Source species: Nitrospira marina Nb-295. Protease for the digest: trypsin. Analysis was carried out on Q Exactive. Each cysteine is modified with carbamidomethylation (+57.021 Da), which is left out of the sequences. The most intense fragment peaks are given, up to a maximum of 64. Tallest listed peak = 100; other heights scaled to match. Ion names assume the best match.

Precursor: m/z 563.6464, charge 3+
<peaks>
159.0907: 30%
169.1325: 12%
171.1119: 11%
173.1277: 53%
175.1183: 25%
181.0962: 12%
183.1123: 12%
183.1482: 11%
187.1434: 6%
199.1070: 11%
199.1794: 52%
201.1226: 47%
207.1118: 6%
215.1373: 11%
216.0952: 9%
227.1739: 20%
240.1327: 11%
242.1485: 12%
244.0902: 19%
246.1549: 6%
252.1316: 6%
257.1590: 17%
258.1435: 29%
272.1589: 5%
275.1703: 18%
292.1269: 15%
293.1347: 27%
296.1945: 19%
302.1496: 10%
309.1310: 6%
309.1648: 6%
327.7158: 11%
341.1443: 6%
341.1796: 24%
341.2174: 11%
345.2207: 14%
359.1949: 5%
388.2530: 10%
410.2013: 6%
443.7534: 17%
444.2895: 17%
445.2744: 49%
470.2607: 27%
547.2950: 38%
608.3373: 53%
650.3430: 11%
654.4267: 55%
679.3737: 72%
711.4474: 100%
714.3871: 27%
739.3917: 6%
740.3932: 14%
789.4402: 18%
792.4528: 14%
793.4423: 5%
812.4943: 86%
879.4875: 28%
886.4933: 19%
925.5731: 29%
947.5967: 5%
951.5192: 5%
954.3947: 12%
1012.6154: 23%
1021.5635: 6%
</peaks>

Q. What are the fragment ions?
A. 679.3737 -> y6+ | 608.3373 -> y5+ | 199.1794 -> a2+ | 445.2744 -> y4+ | 258.1435 -> y2-NH3+ | 879.4875 -> y8+ | 470.2607 -> b4+ | 341.1796 -> internal-PTAA | 227.1739 -> b2+ | 275.1703 -> y2+ | 257.1590 -> y2-H2O+ | 292.1269 -> internal-AYG | 792.4528 -> y7+ | 341.2174 -> b3+ | 650.3430 -> b6-H2O+ | 388.2530 -> y3+ | 739.3917 -> b7+ | 1021.5635 -> y10+ | 341.1443 -> internal-NEP | 272.1589 -> internal-ASL

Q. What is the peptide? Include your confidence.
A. IINEPTAASLAYGLQK
Certainty: 99%

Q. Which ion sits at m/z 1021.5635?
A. The annotation at m/z 1021.5635 is y10+, which stands for the last 10 residues (AASLAYGLQK), charge 1+.